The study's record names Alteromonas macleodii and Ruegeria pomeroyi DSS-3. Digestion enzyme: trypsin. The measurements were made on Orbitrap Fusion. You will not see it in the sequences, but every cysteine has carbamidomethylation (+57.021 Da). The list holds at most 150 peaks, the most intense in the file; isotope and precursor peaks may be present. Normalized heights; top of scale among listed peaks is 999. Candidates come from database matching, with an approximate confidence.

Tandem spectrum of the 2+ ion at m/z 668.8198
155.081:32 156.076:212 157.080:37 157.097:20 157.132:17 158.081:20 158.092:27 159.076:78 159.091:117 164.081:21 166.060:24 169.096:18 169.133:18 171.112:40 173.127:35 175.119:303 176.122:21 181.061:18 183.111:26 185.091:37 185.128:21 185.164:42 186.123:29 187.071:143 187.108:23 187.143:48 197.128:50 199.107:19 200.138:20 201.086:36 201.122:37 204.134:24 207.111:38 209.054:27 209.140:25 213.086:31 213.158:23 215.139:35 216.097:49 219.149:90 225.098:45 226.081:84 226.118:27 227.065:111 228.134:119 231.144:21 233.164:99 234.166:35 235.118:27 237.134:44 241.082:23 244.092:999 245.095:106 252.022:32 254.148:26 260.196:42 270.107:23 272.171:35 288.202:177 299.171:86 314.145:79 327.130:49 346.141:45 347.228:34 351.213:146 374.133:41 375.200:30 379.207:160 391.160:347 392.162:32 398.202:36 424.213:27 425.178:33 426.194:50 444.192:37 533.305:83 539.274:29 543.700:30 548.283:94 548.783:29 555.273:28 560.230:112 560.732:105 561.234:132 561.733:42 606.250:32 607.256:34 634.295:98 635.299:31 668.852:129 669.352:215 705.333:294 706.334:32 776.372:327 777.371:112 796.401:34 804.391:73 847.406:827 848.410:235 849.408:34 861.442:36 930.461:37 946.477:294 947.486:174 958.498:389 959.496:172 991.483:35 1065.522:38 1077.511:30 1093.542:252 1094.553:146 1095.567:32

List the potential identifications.
DQFVAAAQMAER
Estimated confidence: confident

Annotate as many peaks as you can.
158.092 y_1-NH3, 171.112 int. VA, 175.119 y_1, 176.122 y_1 13C, 201.086 int. AE, 216.097 a_2, 226.081 b_2-H2O, 227.065 b_2-NH3, 244.092 b_2, 245.095 b_2 13C, 374.133 b_3-NH3, 375.200 y_3, 391.160 b_3, 392.162 b_3 13C, 634.295 y_5, 635.299 y_5 13C, 705.333 y_6, 706.334 y_6 13C, 776.372 y_7, 777.371 y_7 13C, 847.406 y_8, 848.410 y_8 13C, 849.408 y_8 13C2, 946.477 y_9, 947.486 y_9 13C, 1093.542 y_10, 1094.553 y_10 13C

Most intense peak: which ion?
You are looking at b_2 at m/z 244.092, which corresponds to the first 2 residues (DQ), charge 1+.

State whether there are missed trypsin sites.
Missed sites: 0.